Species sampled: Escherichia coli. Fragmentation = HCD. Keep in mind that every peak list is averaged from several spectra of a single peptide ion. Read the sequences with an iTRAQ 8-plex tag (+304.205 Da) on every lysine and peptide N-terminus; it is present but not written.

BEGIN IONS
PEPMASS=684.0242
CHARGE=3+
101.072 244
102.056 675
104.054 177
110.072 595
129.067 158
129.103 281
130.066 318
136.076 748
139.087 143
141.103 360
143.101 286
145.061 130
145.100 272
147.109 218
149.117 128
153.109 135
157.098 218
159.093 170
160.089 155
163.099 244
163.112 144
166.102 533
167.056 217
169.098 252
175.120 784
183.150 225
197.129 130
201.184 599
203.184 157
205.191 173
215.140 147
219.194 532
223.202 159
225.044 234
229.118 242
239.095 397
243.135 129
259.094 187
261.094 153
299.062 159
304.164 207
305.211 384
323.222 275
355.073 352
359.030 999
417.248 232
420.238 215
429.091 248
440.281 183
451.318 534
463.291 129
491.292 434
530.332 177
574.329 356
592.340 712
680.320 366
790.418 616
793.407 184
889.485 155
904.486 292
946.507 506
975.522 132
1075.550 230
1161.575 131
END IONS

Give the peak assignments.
{"E immonium": 102.056, "M immonium": 104.054, "W immonium": 159.093, "y1+": 175.120, "y2+": 304.164, "tag ion": 305.211, "y3+": 417.248, "b1+": 491.292, "y4+": 530.332, "b2-H2O+": 574.329, "b2+": 592.340, "y6+": 790.418, "y7+": 889.485, "b6+": 904.486, "y8+": 946.507, "b7+": 975.522, "y9+": 1075.550}

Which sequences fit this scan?
WTPASGAEGVEMLLER (0.99)

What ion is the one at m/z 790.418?
mz=790.418; ion=y6+; description=the last 6 residues (EMLLER), charge 1+